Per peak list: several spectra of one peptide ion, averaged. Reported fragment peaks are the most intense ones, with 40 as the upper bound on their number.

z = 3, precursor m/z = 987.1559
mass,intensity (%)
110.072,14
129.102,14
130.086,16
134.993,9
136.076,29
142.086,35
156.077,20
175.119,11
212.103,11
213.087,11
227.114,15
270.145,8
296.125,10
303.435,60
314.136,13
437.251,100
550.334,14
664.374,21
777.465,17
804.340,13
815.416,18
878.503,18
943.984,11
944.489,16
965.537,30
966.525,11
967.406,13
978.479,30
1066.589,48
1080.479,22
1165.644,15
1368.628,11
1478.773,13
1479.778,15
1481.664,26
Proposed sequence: GKDTDTGEYISSINPDTVTSTLNIPIAH (prob. 99%)
Mods: none
Molecular formula: C127H203N33O48
Theoretical neutral mass: 2958.4458 Da
Cleavages seen: 14 of 27
Peaks accounted for: {"imm. H": 110.072, "imm. Y": 136.076, "y1": 156.077, "internal NP": 212.103, "internal PD": 213.087, "y2": 227.114, "internal PDT-H2O": 296.125, "internal PDT": 314.136, "y4": 437.251, "y5": 550.334, "y6": 664.374, "y7": 777.465, "b8": 804.340, "y8": 878.503, "y9": 965.537, "y9 iso1": 966.525, "b9": 967.406, "y10": 1066.589, "b10": 1080.479, "y11": 1165.644, "y14": 1478.773, "y14 iso1": 1479.778, "b14": 1481.664}

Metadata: The specimen is from Escherichia coli. The technique used to fragment the peptides was HCD.